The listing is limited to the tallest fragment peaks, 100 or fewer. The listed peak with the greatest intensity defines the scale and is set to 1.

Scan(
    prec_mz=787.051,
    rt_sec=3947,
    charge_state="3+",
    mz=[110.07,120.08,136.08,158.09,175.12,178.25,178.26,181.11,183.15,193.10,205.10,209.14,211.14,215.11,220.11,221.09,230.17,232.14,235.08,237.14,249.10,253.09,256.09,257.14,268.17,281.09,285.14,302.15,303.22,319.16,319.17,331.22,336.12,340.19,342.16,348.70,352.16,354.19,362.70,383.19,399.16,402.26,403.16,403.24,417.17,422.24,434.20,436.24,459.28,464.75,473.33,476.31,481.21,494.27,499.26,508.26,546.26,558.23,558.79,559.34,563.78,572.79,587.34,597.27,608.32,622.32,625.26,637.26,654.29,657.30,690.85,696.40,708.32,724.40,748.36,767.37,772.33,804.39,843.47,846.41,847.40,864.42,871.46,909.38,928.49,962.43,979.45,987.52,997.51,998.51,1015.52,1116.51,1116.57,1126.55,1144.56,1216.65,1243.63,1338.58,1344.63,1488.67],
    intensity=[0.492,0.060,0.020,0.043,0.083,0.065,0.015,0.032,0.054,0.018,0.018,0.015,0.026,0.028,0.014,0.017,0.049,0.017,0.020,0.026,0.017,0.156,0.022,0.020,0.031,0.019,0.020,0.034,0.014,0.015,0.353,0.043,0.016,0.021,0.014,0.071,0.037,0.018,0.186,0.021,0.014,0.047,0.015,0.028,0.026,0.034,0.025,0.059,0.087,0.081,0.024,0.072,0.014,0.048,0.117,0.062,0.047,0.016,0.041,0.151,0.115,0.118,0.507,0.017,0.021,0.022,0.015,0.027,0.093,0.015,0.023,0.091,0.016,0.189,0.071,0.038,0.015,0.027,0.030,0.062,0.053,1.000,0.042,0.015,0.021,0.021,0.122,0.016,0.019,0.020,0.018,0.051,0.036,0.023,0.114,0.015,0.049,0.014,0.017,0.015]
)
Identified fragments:
ion	m/z
H immonium	110.07
F immonium	120.08
Y immonium	136.08
y(1)-NH3+	158.09
y(1)+	175.12
internal-PI-CO	183.15
internal-GY-CO	193.10
internal-FG	205.10
internal-VH-CO	209.14
internal-PI	211.14
y(2)-NH3+	215.11
internal-GY	221.09
whole tag	230.17
y(2)+	232.14
internal-VH	237.14
internal-HD	253.09
internal-HF-CO	257.14
internal-PIG	268.17
internal-HF	285.14
y(3)-NH3+	302.15
a(1)+	303.22
y(3)+	319.17
b(1)+	331.22
internal-GYD	336.12
internal-HFG	342.16
internal-VHD	352.16
b(5)-NH3++	354.19
b(5)++	362.70
internal-DPIG	383.19
b(2)+	402.26
y(4)-NH3+	417.17
y(4)+	434.20
b(6)++	436.24
b(3)+	459.28
b(7)++	464.75
internal-EVHD	481.21
b(8)-H2O++	499.26
b(8)++	508.26
internal-PIGYD	546.26
a(4)+	559.34
b(9)-H2O++	563.78
b(9)++	572.79
b(4)+	587.34
y(5)+	597.27
b(10)++	622.32
y(6)-NH3+	637.26
y(6)+	654.29
b(11)++	690.85
a(5)+	696.40
b(5)+	724.40
b(12)++	748.36
y(7)+	767.37
a(6)+	843.47
y(8)-H2O+	846.41
y(8)-NH3+	847.40
y(8)+	864.42
b(6)+	871.46
b(7)+	928.49
y(9)-NH3+	962.43
y(9)+	979.45
a(8)+	987.52
b(8)-H2O+	997.51
b(8)-H2O+ isotope	998.51
b(8)+	1015.52
y(10)+	1116.51
a(9)+	1116.57
b(9)-H2O+	1126.55
b(9)+	1144.56
b(10)+	1243.63
y(12)+	1344.63
y(14)+	1488.67
Putative IDs:
* [TMT6plex]-TAGQHFGSEVHDPIGYDSGR | near certain, 99%
Mods: a TMT 6/10/11-plex tag on the N-terminus; Calculated mass: 2358.1192 Da; Matched intensity: 88%; Source protein: Chorismate synthase (aroC, B8FQ92); Position in protein: 257-276; Protein's organism: Desulfitobacterium hafniense; Neutral mass: 2358.131 Da; Order taken from the database: none

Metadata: Sample source (organism): Desulfitobacterium hafniense DCB-2. Recorded for this sample: strain: DCB-2; material: cells; extract: OFF-Gel peptide fraction; fraction: 04. Digestion protease: trypsin. Measured on Orbitrap Fusion Lumos (HCD).